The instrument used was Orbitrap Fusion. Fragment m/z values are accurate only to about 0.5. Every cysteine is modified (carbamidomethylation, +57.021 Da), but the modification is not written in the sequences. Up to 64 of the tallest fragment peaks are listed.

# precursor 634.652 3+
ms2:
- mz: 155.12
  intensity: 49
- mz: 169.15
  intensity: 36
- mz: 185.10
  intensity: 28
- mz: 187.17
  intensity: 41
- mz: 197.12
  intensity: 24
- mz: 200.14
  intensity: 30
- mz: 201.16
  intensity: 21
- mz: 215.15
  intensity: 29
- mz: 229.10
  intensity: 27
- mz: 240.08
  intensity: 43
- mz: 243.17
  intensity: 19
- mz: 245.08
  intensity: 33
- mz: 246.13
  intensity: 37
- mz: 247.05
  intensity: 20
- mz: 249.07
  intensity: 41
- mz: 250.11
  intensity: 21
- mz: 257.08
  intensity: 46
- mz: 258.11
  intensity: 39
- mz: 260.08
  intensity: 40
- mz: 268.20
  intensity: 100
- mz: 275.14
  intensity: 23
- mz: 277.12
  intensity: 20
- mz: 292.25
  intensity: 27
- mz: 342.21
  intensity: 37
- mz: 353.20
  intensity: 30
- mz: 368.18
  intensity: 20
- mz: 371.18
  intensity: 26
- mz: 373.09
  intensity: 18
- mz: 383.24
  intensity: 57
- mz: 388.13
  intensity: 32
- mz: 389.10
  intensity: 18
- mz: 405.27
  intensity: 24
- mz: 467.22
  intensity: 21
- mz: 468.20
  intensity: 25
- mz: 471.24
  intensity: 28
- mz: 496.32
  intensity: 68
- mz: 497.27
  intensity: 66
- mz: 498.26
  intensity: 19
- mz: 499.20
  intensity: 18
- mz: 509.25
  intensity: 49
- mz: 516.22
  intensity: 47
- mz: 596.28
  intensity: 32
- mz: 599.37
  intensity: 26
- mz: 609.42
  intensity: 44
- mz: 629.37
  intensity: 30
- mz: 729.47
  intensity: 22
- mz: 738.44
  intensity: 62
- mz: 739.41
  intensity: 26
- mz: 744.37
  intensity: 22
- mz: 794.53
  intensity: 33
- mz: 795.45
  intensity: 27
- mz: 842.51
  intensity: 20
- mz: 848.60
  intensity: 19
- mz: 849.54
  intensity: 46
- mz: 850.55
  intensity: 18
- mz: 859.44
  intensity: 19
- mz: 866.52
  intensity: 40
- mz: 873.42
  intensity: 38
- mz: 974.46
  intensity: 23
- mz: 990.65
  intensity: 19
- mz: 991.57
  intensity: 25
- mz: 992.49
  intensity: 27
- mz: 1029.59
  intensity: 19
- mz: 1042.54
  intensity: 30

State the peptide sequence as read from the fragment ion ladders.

The precursor is at m/z 634.652, its charge is 3+, and its neutral mass is 1900.934 Da.

Stepping through the y ions from the C-terminus, beginning from water plus a proton (19.018):
y? 155.12: +136.10 = a gap that this step does not resolve
y? 268.20: +113.08 = L/I
y? 383.24: +115.04 = D
y? 496.32: +113.08 = L/I
y? 609.42: +113.10 = L/I
y? 738.44: +129.02 = E
y? 866.52: +128.08 = K/Q
y? 1029.59: +163.07 = Y
MH+ exceeds the last y ion by 872.35, corresponding to a gap that this step does not resolve

With a proton (1.007) as the starting point, the b ladder from the N-terminus reads:
b2 260.08: +259.07 = tentatively C(+57.02) + V, or K/Q + M, order unknown
b3 388.13: +128.05 = K/Q
b4 516.22: +128.09 = K/Q
b5 629.37: +113.15 = L/I
b6 744.37: +115.00 = D
b7 873.42: +129.05 = E

What the steps support is <259.07>(K/Q)(K/Q)LDEY(K/Q)ELLDL<136.10>; they leave the rest open. Each L may be isoleucine.

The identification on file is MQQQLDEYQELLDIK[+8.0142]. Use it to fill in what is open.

MQ accounts for the 259.07 gap (calc. 259.099).
K[+8.0142] accounts for the 136.10 gap (calc. 136.109).
Its calculated mass is 1900.933 Da, and the precursor gives 1900.934.

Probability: 0.99
Matched peaks: y1 155.12, b2 260.08, y2 268.20, b3-NH3 371.18, y3 383.24, b3 388.13, y4 496.32, b4 516.22, y5 609.42, b5 629.37, y6 738.44, y6 M+1 739.41, b6 744.37, y7 866.52, b7 873.42, y8 1029.59